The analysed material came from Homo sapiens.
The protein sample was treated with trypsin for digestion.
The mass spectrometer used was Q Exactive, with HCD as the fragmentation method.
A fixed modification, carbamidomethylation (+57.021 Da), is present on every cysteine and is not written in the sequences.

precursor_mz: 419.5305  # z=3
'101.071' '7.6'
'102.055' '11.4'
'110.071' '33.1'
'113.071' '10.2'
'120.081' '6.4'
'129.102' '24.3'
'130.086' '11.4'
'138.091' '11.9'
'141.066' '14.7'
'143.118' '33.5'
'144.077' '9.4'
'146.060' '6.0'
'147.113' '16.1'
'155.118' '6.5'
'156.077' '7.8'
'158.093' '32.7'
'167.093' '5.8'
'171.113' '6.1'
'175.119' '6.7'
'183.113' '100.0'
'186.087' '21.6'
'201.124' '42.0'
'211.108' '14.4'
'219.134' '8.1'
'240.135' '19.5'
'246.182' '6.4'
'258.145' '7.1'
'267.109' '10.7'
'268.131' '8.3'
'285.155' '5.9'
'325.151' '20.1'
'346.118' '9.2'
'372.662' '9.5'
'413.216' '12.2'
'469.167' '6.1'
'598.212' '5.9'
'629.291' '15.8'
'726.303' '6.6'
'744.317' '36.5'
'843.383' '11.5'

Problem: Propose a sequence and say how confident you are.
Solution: EVNAVDSEHEK, 99%

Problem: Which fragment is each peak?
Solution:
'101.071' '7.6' ?
'102.055' '11.4' a1
'110.071' '33.1' immonium H
'113.071' '10.2' ?
'120.081' '6.4' ?
'129.102' '24.3' y1-H2O
'130.086' '11.4' y1-NH3
'138.091' '11.9' ?
'141.066' '14.7' ?
'143.118' '33.5' ?
'144.077' '9.4' ?
'146.060' '6.0' ?
'147.113' '16.1' y1
'155.118' '6.5' ?
'156.077' '7.8' ?
'158.093' '32.7' ?
'167.093' '5.8' ?
'171.113' '6.1' ?
'175.119' '6.7' ?
'183.113' '100.0' ?
'186.087' '21.6' ?
'201.124' '42.0' a2
'211.108' '14.4' b2-H2O
'219.134' '8.1' ?
'240.135' '19.5' ?
'246.182' '6.4' ?
'258.145' '7.1' y2-H2O
'267.109' '10.7' ?
'268.131' '8.3' ?
'285.155' '5.9' VNA internal
'325.151' '20.1' b3-H2O
'346.118' '9.2' ?
'372.662' '9.5' y6²⁺
'413.216' '12.2' y3
'469.167' '6.1' DSEH internal
'598.212' '5.9' ?
'629.291' '15.8' y5
'726.303' '6.6' y6-H2O
'744.317' '36.5' y6
'843.383' '11.5' y7

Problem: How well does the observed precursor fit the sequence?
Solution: Error in ppm: +1.3 (calculated m/z 419.5300).

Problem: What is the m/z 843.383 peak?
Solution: The ion y7 gives the peak at m/z 843.383; it corresponds to the last 7 residues (VDSEHEK), charge 1+.